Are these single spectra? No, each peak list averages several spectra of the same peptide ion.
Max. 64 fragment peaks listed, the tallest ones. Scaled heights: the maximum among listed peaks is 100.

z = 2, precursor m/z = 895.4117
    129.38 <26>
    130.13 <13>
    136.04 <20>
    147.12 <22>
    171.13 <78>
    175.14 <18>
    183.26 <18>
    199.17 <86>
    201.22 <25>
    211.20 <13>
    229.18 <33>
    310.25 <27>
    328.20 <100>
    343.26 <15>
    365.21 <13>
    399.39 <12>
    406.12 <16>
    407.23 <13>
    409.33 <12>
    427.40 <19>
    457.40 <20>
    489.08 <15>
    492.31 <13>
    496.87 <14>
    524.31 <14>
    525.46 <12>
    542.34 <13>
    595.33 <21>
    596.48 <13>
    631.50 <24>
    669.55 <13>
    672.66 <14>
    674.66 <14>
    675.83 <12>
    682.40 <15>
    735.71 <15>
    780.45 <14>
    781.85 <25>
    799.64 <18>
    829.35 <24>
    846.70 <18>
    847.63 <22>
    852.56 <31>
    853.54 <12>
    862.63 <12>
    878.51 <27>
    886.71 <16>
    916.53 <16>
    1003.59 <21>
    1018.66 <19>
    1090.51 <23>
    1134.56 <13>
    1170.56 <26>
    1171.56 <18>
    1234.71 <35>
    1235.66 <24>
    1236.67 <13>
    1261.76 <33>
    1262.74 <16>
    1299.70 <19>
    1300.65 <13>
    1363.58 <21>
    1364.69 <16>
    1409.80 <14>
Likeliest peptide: VVEVEGSSSSSM[Oxidation]ADVYK
ID confidence: secure
Chemical formula: C74H120N18O31S; Stretches of unproven order: G6-S7, S11-A13, D14-Y16
Fragment matches: 136.04: Y immonium | 147.12: y1 | 171.13: a2 | 199.17: b2 | 310.25: y2 or b3-H2O | 328.20: b3 | 409.33: y3 or b4-H2O | 427.40: b4 | 524.31: y4 | 595.33: y5 or b6-H2O | 682.40: b7-H2O | 829.35: y7 | 886.71: parent-H2O++ | 916.53: y8 | 1003.59: y9 | 1090.51: y10 | 1234.71: y12 | 1235.66: y12 isotope | 1363.58: y13 | 1364.69: y13 isotope

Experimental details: The analysed material came from Zea mays. Fragmentation used: HCD. Fragment tolerance: 0.5 m/z.